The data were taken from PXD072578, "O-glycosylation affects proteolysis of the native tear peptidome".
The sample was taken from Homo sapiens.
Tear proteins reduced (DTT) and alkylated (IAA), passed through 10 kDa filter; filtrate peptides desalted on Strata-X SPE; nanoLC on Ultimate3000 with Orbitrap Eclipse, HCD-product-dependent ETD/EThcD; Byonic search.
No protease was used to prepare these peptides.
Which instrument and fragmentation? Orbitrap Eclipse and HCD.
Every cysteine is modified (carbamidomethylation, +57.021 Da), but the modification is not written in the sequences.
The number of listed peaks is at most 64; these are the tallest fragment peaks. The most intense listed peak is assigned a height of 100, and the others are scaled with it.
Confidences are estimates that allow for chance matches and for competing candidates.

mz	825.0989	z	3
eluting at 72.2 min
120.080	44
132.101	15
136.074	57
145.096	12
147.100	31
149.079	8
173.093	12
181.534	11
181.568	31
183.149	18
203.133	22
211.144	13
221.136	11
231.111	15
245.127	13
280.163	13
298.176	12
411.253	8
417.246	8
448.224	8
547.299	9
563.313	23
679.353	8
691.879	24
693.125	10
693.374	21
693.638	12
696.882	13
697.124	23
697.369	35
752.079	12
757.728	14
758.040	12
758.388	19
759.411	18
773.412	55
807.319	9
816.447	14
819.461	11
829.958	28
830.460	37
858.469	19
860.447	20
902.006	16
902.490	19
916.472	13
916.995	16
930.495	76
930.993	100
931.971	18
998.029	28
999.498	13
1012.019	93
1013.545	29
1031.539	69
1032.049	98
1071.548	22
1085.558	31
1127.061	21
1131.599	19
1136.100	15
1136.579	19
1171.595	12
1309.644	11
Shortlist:
1. GFSRVPPRIDSGLYLGSGYFTAI [99%]
Modifications: none; Precursor error: -2.1 ppm; Bonds covered: 12 of 22; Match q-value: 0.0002; Protein match: Lactotransferrin (LTF, P02788); Protein positions: 325-347; Taxon: Homo sapiens; Order not shown by the fragments: G1-R4, P6-D10, S11-L13, S17-G18
Explained peaks: imm F 120.080, y1 132.101, imm Y 136.074, b4 448.224, b5 547.299, b10 2+ 563.313, b13 2+ 691.879, b14 2+ 773.412, b15 2+ 829.958, b15 2+ iso1 830.460, b16 2+ 858.469, b18 2+ 930.495, b18 2+ iso1 930.993, b19 2+ 1012.019, y19 2+ 1013.545, b20 2+ 1085.558, b21-H2O 2+ 1127.061, b21 2+ 1136.100, b22 2+ 1171.595